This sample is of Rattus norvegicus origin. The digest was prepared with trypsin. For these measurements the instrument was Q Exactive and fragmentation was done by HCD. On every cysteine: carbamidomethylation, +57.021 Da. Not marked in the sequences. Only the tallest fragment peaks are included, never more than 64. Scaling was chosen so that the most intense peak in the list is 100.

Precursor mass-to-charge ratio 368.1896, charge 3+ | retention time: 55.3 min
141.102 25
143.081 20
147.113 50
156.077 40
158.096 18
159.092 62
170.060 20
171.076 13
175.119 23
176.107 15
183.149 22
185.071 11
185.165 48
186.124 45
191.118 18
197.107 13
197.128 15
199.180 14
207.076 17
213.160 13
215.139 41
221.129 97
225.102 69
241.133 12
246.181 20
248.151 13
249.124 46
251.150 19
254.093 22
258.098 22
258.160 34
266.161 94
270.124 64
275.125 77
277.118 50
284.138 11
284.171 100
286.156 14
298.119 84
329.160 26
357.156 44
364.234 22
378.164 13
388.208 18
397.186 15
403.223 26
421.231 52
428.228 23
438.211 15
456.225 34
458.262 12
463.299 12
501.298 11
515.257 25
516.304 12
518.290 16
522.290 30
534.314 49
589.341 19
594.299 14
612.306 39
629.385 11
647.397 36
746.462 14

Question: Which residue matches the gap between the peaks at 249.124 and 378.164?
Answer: Measured gap 129.040 versus residue mass 129.043: a match to glutamate (E).

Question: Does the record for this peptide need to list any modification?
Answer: No.

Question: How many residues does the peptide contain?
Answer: 10 residues.

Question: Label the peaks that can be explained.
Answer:
147.113 → y1 +K
284.171 → y2 +H
428.228 → y4 +SG
515.257 → y5 +S
612.306 → y6 +P
249.124 → b2 +TF
378.164 → b3 +E
266.161 → y2-H2O
594.299 → y6-H2O
221.129 → a2

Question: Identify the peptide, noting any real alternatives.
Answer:
- TFELPSSGHK | confident, 99%